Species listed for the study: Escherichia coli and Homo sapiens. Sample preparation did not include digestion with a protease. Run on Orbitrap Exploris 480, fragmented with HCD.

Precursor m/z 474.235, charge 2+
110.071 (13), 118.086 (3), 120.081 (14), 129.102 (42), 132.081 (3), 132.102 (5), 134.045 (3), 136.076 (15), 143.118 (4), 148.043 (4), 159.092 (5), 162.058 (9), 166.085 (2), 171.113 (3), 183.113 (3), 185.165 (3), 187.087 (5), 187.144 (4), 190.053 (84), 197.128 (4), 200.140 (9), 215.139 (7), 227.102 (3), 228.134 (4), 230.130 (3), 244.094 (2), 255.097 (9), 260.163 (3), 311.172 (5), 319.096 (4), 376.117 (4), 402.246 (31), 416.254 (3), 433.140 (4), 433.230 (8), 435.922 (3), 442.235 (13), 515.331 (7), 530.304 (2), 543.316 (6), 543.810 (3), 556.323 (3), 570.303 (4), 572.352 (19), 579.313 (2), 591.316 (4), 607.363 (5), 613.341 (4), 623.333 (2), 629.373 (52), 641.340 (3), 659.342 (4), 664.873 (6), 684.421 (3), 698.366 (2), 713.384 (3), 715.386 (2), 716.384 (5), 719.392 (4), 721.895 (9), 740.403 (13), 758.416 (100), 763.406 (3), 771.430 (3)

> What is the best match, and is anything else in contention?
(ac)-M(ox)EGGLGRAV
How sure: very high, 99%

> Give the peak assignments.
ion	m/z
y1	118.086
y4	402.246
y5	515.331
y6	572.352
y7	629.373
y8	758.416
b1	190.053
b2	319.096
b3	376.117
b4	433.140
y2-H2O	171.113
y8-H2O	740.403
b2-CH4SO	255.097
a1	162.058
precursor-CH4SO++	442.235
int GGL	228.134
int EGG	244.094

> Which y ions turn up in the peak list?
y1, y4, y5, y6, y7 and y8.

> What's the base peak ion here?
What appears at m/z 758.416 is y8, namely the last 8 residues (EGGLGRAV), charge 1+.

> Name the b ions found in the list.
b1, b2, b3 and b4.

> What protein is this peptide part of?
Sepiapterin reductase (SPR, P35270, Homo sapiens), residues 1 to 9.